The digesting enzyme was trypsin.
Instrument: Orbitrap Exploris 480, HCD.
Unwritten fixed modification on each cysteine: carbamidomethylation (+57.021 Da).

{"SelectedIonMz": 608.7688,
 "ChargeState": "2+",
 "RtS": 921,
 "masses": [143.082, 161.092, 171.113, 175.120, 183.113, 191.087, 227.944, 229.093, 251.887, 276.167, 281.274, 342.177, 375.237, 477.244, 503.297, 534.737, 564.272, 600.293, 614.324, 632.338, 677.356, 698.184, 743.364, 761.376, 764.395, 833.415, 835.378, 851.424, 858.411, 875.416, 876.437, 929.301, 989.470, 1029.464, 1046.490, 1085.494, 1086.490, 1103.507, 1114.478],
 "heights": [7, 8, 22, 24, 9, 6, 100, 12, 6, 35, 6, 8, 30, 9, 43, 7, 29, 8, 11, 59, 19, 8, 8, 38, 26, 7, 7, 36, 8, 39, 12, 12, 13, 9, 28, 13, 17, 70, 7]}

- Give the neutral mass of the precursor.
  1215.523 Da; that is (m/z − 1.00728) times 2.

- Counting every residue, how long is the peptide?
  12 amino acid residues.

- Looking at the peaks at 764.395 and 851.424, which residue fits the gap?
  The separation is 87.029, consistent with serine (S) at residue mass 87.032.

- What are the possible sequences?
    MSM[Oxidation]SSISSGSAR (probable, 95%)

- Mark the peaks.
  175.12 y(1), 191.09 a(2), 477.24 y(5), 534.74 y(11)-NH3^2, 564.27 y(6), 677.36 y(7), 764.40 y(8), 833.42 y(9)-H2O, 851.42 y(9), 1085.49 y(11)

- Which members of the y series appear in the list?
  y1, y5, y6, y7, y8, y9 and y11.

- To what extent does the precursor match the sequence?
  Error +0.6 ppm vs. calculated m/z 608.7685.